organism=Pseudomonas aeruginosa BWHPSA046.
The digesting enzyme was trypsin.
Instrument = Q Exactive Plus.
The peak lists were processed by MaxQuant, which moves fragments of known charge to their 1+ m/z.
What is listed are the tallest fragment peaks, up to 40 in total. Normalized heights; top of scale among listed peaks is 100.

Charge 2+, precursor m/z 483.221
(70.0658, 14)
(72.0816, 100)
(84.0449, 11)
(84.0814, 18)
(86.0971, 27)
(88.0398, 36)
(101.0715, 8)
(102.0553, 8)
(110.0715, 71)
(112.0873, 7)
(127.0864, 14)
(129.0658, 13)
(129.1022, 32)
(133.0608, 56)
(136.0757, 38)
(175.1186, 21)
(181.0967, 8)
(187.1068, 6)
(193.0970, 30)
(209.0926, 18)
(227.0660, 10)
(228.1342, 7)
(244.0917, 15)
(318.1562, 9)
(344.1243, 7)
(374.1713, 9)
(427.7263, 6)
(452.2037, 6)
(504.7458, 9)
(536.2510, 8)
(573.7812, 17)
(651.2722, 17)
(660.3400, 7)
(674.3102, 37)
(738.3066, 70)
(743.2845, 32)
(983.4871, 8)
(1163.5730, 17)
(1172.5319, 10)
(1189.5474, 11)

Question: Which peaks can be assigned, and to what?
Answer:
175.12: y1 +R
536.25: y4 +DM(+15.99)V
651.27: y5 +D
738.31: y6 +S
129.07: b2 +AG
228.13: b3 +V
674.31: y6-CH4SO
101.07: a2
72.08: imm(V)
88.04: imm(D)
112.09: imm(R-NH3)

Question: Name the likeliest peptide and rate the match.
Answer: {"AGVSDDM(+15.99)VR": "99%"}